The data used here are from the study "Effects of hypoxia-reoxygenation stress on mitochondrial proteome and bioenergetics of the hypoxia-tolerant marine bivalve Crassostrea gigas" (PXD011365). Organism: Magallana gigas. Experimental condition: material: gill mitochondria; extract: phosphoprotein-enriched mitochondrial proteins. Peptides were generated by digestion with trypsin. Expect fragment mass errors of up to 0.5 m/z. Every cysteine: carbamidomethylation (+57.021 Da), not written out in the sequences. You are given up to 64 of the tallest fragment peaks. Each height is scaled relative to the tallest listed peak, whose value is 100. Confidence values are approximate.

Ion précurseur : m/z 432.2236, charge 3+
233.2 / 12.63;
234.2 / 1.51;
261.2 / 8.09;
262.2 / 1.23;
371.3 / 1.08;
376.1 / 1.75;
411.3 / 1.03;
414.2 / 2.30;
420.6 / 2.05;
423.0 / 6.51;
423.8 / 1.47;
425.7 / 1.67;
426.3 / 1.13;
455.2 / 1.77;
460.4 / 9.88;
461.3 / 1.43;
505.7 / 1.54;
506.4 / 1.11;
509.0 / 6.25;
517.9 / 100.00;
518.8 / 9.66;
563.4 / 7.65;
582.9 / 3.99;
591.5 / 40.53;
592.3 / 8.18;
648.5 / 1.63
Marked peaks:
460.4  y8++
517.9  y9++ +D
591.5  y10++ +F
261.2  b2 +LF
233.2  a2
Interpretation: LFDGTDEEKIK, probability 0.90
Modified residues: none
Explained intensity: 72%
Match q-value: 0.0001
Observed mass: 1293.649 Da